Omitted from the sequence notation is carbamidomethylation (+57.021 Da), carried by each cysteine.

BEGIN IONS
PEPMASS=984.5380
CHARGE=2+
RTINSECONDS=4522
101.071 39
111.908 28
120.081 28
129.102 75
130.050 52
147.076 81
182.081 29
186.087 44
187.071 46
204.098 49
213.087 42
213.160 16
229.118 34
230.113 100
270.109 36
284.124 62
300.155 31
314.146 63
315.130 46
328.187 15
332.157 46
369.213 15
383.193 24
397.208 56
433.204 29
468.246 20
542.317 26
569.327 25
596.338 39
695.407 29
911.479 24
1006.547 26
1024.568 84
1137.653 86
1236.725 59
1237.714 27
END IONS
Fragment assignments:
- 101.071: Q immonium
- 130.050: y1-NH3
- 147.076: y1
- 186.087: y2-H2O
- 187.071: y2-NH3
- 204.098: y2
- 213.087: int(PD)
- 213.160: int(IV)
- 229.118: int(VE)
- 230.113: int(TQ)
- 284.124: int(APD)
- 300.155: int(DAI)
- 314.146: y3-H2O
- 315.130: y3-NH3
- 328.187: int(VLD)
- 332.157: y3
- 397.208: int(PDAI)
- 433.204: y4
- 569.327: b11 2+
- 596.338: b6
- 695.407: b7
- 911.479: b9
- 1006.547: b10-H2O
- 1024.568: b10
- 1137.653: b11
- 1236.725: b12
Proposed peptide: KAPDAIVESLLVLDATQGQ (99%)
Modifications: none
Chemical formula: C86H146N22O30
Calculated monoisotopic mass: 1967.0575 Da
Error: +2.0 ppm
Intensity explained: 80%
Cleavages seen: 10 of 18
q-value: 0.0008
Organism: Synechococcus elongatus
Cleavage: one end was not made by the enzyme
Order not shown by the fragments: K1-I6, E8-S9, L13-A15

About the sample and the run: Material from Synechococcus elongatus PCC 7942 = FACHB-805 was analysed. The study examines how thylakoid membranes and photosynthetic complexes are formed in the cyanobacterium Synechococcus elongatus PCC 7942. Thylakoid biogenesis was modulated by light: cultures were grown 14 days under growth light or high light, then the high-light culture was moved to low light for 5 days. Thylakoid membrane proteomes were compared across these stages by label-free quantification. The sample: strain: PCC 7942; material: isolated thylakoid membranes; genotype: wild type; medium: BG11; treatment: growth light (40 µmol photons m-2 s-1); time: 14 days. Cleaved with trypsin. The experiment used Q Exactive as its mass spectrometer.